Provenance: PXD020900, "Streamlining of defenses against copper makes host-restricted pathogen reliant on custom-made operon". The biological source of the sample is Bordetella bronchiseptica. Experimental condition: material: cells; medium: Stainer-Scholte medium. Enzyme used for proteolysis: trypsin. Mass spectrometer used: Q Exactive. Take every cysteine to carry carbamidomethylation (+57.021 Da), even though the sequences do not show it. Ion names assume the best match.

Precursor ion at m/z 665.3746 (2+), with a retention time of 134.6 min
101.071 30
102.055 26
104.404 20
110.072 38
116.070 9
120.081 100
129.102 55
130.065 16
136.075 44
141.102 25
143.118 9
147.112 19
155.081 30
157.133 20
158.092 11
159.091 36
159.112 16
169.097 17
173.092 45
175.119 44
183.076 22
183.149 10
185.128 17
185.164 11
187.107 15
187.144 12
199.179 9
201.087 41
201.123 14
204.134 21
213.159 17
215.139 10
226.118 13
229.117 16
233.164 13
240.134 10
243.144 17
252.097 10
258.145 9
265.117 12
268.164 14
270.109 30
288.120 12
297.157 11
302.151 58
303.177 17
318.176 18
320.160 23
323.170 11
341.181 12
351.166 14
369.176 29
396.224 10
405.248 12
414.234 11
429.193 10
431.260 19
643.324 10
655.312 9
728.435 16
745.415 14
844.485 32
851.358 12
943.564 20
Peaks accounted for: a1 at 102.055 | y1-H2O at 129.102 | y1 at 147.112 | a2 at 173.092 | b2-H2O at 183.076 | y2-NH3 at 187.107 | b2 at 201.087 | y2 at 204.134 | int(ASV-H2O) at 240.134 | int(ASV) at 258.145 | b3-H2O at 270.109 | b3 at 288.120 | y3 at 318.176 | b4-H2O at 369.176 | y4-NH3 at 414.234 | y4 at 431.260 | y7 at 745.415 | y8 at 844.485 | y9 at 943.564
Interpretation: EASVVVNTVLNGK (near certain, 99%)
Mods: none
Formula: C57H100N16O20
Error: +3.5 ppm
Intensity explained: 34%
Backbone bonds with an ion: 9 of 12
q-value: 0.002
Protein match: Chaperonin GroEL (groEL, Q7WNS4)
Position in protein: 461-473
Observed mass: 1328.735 Da
Peptide ends: one end was not made by the enzyme